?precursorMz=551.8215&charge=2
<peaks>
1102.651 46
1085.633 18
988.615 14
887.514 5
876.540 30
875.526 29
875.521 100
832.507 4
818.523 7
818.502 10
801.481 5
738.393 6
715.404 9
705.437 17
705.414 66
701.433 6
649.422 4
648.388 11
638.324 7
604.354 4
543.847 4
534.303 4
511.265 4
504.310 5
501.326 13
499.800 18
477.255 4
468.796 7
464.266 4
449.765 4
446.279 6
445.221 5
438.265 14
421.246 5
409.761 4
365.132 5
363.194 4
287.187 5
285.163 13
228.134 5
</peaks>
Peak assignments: y4 = 501.326 | y5 = 648.388 | y6 = 705.414 | y7 = 818.502 | y8 = 875.521 | y8 2+ = 438.265 | y9 = 988.615 | b2 = 228.134 | b3 = 285.163 | y7-NH3 = 801.481 | prec = 1102.651 | int LGFK = 446.279
Peptide: NIGLGFKTPR
Confidence in the match: 90%
Other candidates: none
Mods: none | Elemental formula: C50H83N15O13 | Precursor mass error: -0.9 ppm | Order taken from the database: K7-R10

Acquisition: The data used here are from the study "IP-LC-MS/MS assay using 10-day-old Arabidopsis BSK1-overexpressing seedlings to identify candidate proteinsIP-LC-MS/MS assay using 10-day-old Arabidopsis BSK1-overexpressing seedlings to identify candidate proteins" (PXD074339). The origin of the sample is Arabidopsis thaliana. Sample conditions: material: seedlings; time: 10 days; extract: anti-GFP immunoprecipitation. The proteins had been digested by trypsin. Spectra were acquired by CID fragmentation; the instrument was timsTOF Pro.